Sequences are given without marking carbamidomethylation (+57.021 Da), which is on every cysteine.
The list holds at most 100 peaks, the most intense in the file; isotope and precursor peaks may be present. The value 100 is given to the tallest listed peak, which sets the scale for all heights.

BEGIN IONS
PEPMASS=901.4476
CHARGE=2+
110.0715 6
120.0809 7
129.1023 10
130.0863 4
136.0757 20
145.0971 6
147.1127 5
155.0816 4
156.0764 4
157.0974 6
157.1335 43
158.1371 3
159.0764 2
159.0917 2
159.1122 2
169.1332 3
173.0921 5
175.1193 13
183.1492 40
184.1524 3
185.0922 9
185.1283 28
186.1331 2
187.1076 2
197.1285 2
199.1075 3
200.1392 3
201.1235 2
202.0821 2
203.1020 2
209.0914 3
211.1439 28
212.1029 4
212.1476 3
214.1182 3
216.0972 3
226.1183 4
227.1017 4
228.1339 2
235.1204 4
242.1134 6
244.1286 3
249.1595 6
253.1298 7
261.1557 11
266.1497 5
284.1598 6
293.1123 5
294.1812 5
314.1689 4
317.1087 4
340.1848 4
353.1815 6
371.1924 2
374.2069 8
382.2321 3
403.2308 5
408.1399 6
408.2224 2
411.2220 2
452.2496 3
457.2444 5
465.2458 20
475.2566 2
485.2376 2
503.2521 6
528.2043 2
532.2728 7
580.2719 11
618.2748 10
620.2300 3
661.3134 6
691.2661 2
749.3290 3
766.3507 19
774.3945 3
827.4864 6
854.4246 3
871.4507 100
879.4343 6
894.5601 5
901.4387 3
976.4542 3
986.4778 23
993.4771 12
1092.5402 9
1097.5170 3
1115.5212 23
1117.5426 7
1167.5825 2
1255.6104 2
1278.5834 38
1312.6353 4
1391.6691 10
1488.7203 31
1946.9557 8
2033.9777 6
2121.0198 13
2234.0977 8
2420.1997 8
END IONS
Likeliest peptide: AIEPLYEDPIEEVER, probability 0.99
Molecular formula: C80H124N18O29
Intensity explained: 58%
Bonds covered: 12 of 14
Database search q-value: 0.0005
Protein: Uncharacterized protein LOC118279169 (LOC118279169, A0A9R0DWI0)
Protein positions: 54-68
Species: Spodoptera frugiperda
Precursor neutral mass: 1800.881 Da
Stretches of unproven order: A1-I2, V13-E14
Labelled peaks:
- imm(Y), 136.0757
- a2, 157.1335
- a2 isotope, 158.1371
- y1, 175.1193
- PL-CO internal, 183.1492
- PL-CO internal isotope, 184.1524
- b2, 185.1283
- b2 isotope, 186.1331
- EP-CO internal, 199.1075
- EP-H2O internal, 209.0914
- PL internal, 211.1439
- PL internal isotope, 212.1476
- EP internal, 227.1017
- YE internal, 293.1123
- b3, 314.1689
- IEP internal, 340.1848
- PLY internal, 374.2069
- y3, 403.2308
- YED internal, 408.1399
- b4, 411.2220
- EPLY internal, 503.2521
- y4, 532.2728
- PLYED internal, 618.2748
- y5, 661.3134
- y6, 774.3945
- y7-NH3, 854.4246
- y7, 871.4507
- y8, 986.4778
- y9-H2O, 1097.5170
- y9, 1115.5212
- y10, 1278.5834
- y11, 1391.6691
- y12, 1488.7203

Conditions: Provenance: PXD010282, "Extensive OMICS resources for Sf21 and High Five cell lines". Species in the dataset: Spodoptera frugiperda and Trichoplusia ni. Conditions of this sample: strain: Sf21; material: cells; extract: tryptic peptides, high pH reversed-phase prefractionated; method: MaxQuant Andromeda peak list, HCD FTMS. Peptides were generated by digestion with trypsin. The peak lists were processed by MaxQuant, which moves fragments of known charge to their 1+ m/z.